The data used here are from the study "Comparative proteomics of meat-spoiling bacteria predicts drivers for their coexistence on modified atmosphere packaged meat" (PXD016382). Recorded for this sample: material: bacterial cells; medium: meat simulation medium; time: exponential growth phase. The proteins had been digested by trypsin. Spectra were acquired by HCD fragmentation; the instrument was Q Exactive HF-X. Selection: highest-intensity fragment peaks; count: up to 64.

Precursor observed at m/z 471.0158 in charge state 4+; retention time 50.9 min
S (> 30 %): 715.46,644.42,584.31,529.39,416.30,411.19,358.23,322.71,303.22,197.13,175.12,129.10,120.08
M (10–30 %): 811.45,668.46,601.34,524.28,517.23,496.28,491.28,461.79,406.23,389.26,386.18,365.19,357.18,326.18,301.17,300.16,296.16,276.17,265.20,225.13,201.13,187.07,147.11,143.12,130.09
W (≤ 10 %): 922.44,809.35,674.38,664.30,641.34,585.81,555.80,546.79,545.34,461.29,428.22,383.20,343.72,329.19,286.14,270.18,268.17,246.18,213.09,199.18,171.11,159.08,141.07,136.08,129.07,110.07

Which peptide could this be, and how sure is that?
FKLPDIGEGIHEGEIVK [secure]

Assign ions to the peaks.
imm. H = 110.07, imm. F = 120.08, y1-H2O = 129.10, y1-NH3 = 130.09, y1 = 147.11, y2 = 246.18, b2 = 276.17, internal-DIG = 286.14, internal-IGE = 300.16, b5 2+ = 301.17, internal-LPD = 326.18, internal-IGEG = 357.18, internal-PDIG = 383.20, b3 = 389.26, y7 2+ = 406.23, y9 2+ = 491.28, y5 = 545.34, y10-H2O 2+ = 546.79, y10 2+ = 555.80, y11 2+ = 584.31, b5 = 601.34, y6 = 674.38, y7 = 811.45

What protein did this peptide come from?
Dihydrolipoamide acetyltransferase component of pyruvate dehydrogenase complex (CKN69_11240, A0A7Z8G3R1, Carnobacterium divergens), residues 5 to 21; number of other genes with the same peptide: 4.

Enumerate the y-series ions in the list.
y1, y2, y5, y6, y7, y9, y10 and y11.